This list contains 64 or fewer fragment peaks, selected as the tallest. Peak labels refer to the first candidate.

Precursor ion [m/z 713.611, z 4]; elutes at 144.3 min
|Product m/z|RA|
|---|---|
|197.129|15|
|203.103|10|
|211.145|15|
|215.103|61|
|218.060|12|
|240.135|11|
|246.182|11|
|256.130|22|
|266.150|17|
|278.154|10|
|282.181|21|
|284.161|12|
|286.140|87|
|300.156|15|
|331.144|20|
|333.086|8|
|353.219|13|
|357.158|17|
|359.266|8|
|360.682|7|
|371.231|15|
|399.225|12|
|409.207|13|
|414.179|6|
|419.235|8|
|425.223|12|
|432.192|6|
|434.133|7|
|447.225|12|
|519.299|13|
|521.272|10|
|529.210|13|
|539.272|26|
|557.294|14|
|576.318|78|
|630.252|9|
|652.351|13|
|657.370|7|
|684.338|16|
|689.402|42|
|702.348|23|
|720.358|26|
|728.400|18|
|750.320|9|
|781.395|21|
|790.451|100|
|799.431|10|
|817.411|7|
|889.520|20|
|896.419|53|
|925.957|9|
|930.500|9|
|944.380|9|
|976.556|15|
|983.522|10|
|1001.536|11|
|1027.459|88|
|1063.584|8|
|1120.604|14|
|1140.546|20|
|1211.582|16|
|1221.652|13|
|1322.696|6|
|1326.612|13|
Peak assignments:
y_7	790.451
y_5	576.318
y_6	689.402
b_7	720.358
b_7-H2O	702.348
b_3-H2O	256.130
int PLA	282.181
int LGC[Carbamidomethyl]	331.144
y_8	889.520
int PVC[Carbamidomethyl]	357.158
int PSV-H2O	266.150
y_9	976.556
int VTLG	371.231
y_11	1120.604
b_6	557.294
y_4	519.299
int PVC[Carbamidomethyl]GD	529.210
y_12	1221.652
int PSVY	447.225
int PSV	284.161
y_2	246.182
b_10	1001.536
b_10-H2O	983.522
b_2	203.103
y_18(2+)	925.957
b_9	930.500
y_10	1063.584
int C[Carbamidomethyl]GD	333.086
y_3	359.266
b_8	817.411
int C[Carbamidomethyl]GDT	434.133
int PVC[Carbamidomethyl]G	414.179
int TLGC[Carbamidomethyl]	432.192
y_13	1322.696
Candidate peptides: {"TTAPSVYPLAPVC[Carbamidomethyl]GDTTGSSVTLGC[Carbamidomethyl]LVK": "99%"}
Formula: C123H203N31O42S2
Calculated mass: 2850.4143 Da
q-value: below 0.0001
Precursor neutral mass: 2850.415 Da

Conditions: The enzyme used for digestion was trypsin. Tandem mass spectra were obtained on Q Exactive HF by means of HCD fragmentation.